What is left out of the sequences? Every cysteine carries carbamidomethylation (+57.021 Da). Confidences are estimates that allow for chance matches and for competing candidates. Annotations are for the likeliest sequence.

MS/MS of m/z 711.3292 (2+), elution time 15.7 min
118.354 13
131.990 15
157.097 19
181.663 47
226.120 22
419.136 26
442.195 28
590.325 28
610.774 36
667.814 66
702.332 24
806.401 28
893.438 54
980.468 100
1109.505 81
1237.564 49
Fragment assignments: 157.10 a2, 226.12 internal PQ, 442.20 b4, 590.33 y5, 610.77 y11-NH3^2, 667.81 y12^2, 702.33 parent-H2O^2, 806.40 y7, 893.44 y8, 980.47 y9, 1109.51 y10, 1237.56 y11
Best candidate: SPQESSSEGETKR
Certainty: very strong, 99%
Chemical formula: C55H92N18O26
Calculated monoisotopic mass: 1420.6430 Da
Mass error: +0.6 ppm
Matched intensity: 84%
Bonds covered: 7 of 12
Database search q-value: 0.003
Protein match: Uncharacterized protein Rv1155A (Rv1155A, A0A089QKZ7)
Position in protein: 6-18
Protein's organism: Mycobacterium tuberculosis
Measured neutral mass: 1420.644 Da

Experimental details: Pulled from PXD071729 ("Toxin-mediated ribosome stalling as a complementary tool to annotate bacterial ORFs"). Sample from Mycobacterium tuberculosis H37Rv. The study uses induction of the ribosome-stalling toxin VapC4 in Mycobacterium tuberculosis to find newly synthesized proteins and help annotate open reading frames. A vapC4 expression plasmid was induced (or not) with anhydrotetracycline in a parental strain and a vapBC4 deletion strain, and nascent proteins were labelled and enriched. Digestion: trypsin. The instrument used was Orbitrap Eclipse.